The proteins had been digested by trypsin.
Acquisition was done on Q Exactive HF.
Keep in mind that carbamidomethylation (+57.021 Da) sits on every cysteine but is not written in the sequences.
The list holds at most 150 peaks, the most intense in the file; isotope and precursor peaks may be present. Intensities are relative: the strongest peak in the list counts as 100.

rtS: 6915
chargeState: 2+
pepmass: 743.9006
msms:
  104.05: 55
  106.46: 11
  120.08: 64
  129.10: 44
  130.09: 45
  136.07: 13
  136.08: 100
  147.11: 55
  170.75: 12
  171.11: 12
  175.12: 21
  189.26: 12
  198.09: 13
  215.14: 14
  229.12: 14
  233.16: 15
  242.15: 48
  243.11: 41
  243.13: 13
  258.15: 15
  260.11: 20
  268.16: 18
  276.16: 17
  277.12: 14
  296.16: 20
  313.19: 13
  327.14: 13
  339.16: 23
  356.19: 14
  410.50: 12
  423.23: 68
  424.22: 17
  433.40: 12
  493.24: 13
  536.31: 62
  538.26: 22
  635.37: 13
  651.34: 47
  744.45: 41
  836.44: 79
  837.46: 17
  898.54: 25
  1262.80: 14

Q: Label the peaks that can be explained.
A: 147.11: y1; 276.16: y2; 423.23: y3; 536.31: y4; 635.37: y5; 836.44: y7; 296.16: b3; 424.22: b4; 538.26: b5; 651.34: b6; 129.10: y1-18; 130.09: y1-17; 258.15: y2-18; 268.16: a3; 242.15: internal-LQ; 243.11: internal-QN; 277.12: internal-FE; 313.19: internal-ALQ; 356.19: internal-LQN; 120.08: F immonium; 837.46: y7 isotope

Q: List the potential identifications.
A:
  (-17.03)-QALQNLSNVLFEK | 0.99

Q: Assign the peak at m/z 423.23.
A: m/z 423.23 is assigned as y3, that is, the last 3 residues (FEK), charge 1+.

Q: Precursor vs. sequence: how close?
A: The error is +2.6 ppm relative to the theoretical m/z of 743.8986.